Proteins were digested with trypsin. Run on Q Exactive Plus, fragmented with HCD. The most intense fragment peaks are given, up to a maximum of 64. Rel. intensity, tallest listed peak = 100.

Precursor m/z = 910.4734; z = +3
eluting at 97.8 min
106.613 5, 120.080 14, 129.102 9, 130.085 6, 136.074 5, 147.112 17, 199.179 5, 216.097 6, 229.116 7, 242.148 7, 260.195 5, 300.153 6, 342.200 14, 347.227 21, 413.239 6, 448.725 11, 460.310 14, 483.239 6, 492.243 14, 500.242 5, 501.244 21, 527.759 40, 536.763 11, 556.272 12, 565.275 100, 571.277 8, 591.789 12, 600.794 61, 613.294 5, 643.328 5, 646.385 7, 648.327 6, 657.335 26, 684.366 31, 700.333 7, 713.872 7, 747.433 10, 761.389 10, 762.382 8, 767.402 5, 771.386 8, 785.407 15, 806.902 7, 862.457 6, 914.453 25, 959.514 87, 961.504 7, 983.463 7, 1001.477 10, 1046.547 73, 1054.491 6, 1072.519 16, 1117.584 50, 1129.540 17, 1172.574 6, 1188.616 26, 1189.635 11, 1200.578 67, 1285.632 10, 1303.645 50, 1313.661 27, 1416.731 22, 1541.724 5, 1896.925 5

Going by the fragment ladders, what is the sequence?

Neutral precursor mass: 2728.398 Da, from m/z 910.4734 at charge 3+.

With water plus a proton (19.018) as the starting point, the y ladder from the C-terminus reads:
y1 147.112: +128.094 = K
y2 260.195: +113.083 = L/I
y3 347.227: +87.032 = S
y4 460.310: +113.083 = L/I
y5 646.385: +186.075 = W
y6 747.433: +101.048 = T
y7 862.457: +115.024 = D
y8 959.514: +97.057 = P
y9 1046.547: +87.033 = S
y10 1117.584: +71.037 = A
y11 1188.616: +71.032 = A
y12 1303.645: +115.029 = D
y13 1416.731: +113.086 = L/I
From: last y ion; to: whole peptide (MH+); difference: 1312.67 = a gap, not read here

b fragments, read from the N-terminus, starting with one proton (1.007):
b? 500.242: +499.235 = a gap, not read here
b? 571.277: +71.035 = A
b? 684.366: +113.089 = L/I
b? 785.407: +101.041 = T
b? 914.453: +129.046 = E
b? 1001.477: +87.024 = S
b? 1072.519: +71.042 = A
b? 1129.540: +57.021 = G
b? 1200.578: +71.038 = A
b? 1313.661: +113.083 = L/I

Result: (499.235 Da)ALTESAGALLDAASPDTWLSLK, incomplete where a mass is shown. Leu and Ile weigh the same, so both are written L.

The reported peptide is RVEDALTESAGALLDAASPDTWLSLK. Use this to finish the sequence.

499.235 Da is RVED, whose residues add up to 499.239.
Its calculated mass is 2728.392 Da, and the precursor gives 2728.398.

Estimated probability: 99%
Assignments: 120.080 -> b2-NH3(2+), 129.102 -> y1-H2O, 130.085 -> y1-NH3, 147.112 -> y1, 216.097 -> int SAG, 229.116 -> int VE, 242.148 -> int GAL, 260.195 -> y2, 300.153 -> int DAL, 342.200 -> int LLD, 347.227 -> y3, 413.239 -> int ALLD, 448.725 -> b8-H2O(2+), 460.310 -> y4, 492.243 -> b9-H2O(2+), 500.242 -> b4, 501.244 -> b9(2+), 527.759 -> b10-H2O(2+), 536.763 -> b10(2+), 556.272 -> b11-H2O(2+), 565.275 -> b11(2+), 571.277 -> b5, 591.789 -> b12-H2O(2+), 600.794 -> b12(2+), 613.294 -> int PDTWL, 643.328 -> y12-H2O(2+), 646.385 -> y5, 648.327 -> b13-H2O(2+), 657.335 -> b13(2+), 684.366 -> b6, 713.872 -> b14(2+), 747.433 -> y6, 762.382 -> b15-H2O(2+), 767.402 -> b7-H2O, 771.386 -> b15(2+), 785.407 -> b7, 806.902 -> b16(2+), 862.457 -> y7, 914.453 -> b8, 959.514 -> y8, 983.463 -> b9-H2O, 1001.477 -> b9, 1046.547 -> y9, 1072.519 -> b10, 1117.584 -> y10, 1129.540 -> b11, 1172.574 -> a12, 1188.616 -> y11, 1200.578 -> b12, 1285.632 -> y12-H2O, 1303.645 -> y12, 1313.661 -> b13, 1416.731 -> y13